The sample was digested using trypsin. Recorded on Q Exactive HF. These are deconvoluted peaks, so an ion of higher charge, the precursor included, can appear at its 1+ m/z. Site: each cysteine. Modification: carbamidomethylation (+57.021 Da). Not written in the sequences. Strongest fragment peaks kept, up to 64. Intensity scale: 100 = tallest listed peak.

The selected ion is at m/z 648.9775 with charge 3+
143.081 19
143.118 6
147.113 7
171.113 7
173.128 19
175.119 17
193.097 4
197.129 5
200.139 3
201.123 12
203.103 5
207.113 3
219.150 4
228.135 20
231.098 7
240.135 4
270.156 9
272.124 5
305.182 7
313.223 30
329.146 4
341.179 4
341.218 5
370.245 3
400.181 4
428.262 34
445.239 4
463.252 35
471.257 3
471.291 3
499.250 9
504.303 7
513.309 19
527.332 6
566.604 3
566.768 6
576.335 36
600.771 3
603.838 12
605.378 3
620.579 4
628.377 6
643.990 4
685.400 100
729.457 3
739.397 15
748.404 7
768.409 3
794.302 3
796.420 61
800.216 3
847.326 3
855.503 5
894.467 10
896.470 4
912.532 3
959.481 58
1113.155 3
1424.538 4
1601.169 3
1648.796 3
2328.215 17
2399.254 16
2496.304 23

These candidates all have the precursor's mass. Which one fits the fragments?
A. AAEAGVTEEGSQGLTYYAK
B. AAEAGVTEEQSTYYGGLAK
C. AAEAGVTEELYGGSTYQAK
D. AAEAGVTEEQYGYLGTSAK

Option D. The counts of b and y ions that match are 5 for A, 6 for B, 5 for C and 11 for D.

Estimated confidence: high
Assignments: {"796.420": "y8", "959.481": "y9", "576.335": "y6", "463.252": "y5", "228.135": "internal AGV", "143.081": "b2", "739.397": "y7", "201.123": "y2-NH3", "499.250": "b6", "147.113": "y1", "305.182": "y3", "272.124": "b3", "400.181": "b5", "445.239": "y5-H2O", "329.146": "internal AEAG", "471.257": "a6", "200.139": "y2-H2O"}